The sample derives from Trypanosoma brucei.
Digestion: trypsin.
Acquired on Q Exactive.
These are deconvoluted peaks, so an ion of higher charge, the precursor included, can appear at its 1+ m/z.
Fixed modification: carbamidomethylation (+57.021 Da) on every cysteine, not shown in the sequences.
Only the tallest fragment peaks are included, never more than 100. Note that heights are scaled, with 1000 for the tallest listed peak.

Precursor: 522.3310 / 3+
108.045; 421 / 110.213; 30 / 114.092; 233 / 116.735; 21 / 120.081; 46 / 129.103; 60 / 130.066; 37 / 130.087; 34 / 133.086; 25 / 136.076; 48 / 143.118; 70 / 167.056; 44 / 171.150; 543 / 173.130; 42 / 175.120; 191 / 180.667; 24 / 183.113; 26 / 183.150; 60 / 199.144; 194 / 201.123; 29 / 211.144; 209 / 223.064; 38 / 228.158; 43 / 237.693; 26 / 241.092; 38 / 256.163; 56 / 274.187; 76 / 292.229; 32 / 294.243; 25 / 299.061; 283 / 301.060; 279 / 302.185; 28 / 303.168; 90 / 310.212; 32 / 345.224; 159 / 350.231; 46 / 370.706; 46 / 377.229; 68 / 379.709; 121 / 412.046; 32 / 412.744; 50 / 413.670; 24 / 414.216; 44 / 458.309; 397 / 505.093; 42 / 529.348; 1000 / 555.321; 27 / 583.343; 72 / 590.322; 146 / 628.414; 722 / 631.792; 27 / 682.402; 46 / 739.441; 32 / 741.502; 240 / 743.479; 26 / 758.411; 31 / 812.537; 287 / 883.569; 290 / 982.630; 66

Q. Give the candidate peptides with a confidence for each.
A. VVSSPLVAALVALAVR
Match probability: 99%

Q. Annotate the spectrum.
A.
* 175.120 = y1 +R
* 274.187 = y2 +V
* 345.224 = y3 +A
* 458.309 = y4 +L
* 529.348 = y5 +A
* 628.414 = y6 +V
* 741.502 = y7 +L
* 812.537 = y8 +A
* 883.569 = y9 +A
* 982.630 = y10 +V
* 199.144 = b2 +VV
* 583.343 = b6
* 682.402 = b7 +V
* 171.150 = a2
* 183.150 = internal PL-CO
* 211.144 = internal PL
* 310.212 = internal PLV

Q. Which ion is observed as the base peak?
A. For m/z 529.348, the assignment is y5: the last 5 residues (ALAVR), charge 1+.

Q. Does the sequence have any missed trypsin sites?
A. No missed sites.

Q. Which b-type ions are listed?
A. b2, b6 and b7.

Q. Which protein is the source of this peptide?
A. GPI transamidase component Tta2 (Tb10.70.2130, Q38B93), residues 6 to 21.